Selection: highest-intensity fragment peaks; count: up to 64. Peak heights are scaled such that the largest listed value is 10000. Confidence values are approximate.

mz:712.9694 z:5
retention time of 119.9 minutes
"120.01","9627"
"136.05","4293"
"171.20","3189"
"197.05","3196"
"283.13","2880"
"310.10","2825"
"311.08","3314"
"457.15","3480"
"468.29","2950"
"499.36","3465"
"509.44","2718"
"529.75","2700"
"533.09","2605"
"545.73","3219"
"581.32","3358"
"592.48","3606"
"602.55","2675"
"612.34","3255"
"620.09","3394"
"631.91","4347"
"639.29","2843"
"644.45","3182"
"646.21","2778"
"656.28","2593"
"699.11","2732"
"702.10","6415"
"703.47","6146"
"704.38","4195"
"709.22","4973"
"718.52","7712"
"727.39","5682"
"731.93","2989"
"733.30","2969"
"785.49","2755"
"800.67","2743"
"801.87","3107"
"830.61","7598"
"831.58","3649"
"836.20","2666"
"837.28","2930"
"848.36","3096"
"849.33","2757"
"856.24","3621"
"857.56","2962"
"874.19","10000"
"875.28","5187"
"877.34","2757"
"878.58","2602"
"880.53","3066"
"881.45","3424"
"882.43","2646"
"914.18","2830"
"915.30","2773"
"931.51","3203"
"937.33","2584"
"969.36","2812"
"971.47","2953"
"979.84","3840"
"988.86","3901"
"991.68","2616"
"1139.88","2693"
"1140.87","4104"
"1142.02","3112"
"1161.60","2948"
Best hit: QLSPTEAFPVLVGDMDNSGSLNAQVIHQLGPGLR
Confidence: 0.90
Molecular formula: C155H250N44O50S
Calculated monoisotopic mass: 3559.8093 Da
Error: +0.4 ppm
Cleavages seen: 12 of 33
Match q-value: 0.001
Peaks accounted for:
- 120.01: imm F
- 499.36: y5
- 612.34: y6
- 639.29: b6-NH3
- 656.28: b6
- 702.10: y13 2+
- 727.39: b7
- 830.61: y16 2+
- 874.19: y17 2+
- 877.34: y8
- 969.36: y28 3+
- 971.47: b9
- 979.84: b19 2+
- 988.86: y19 2+
- 1139.88: y22 2+

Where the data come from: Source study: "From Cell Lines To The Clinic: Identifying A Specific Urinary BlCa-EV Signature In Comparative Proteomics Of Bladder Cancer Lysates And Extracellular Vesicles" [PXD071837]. Origin (species): Homo sapiens. The digestion used trypsin. Run on Orbitrap Eclipse, fragmented with HCD. Low-resolution MS/MS; allow 0.5 m/z on fragment masses.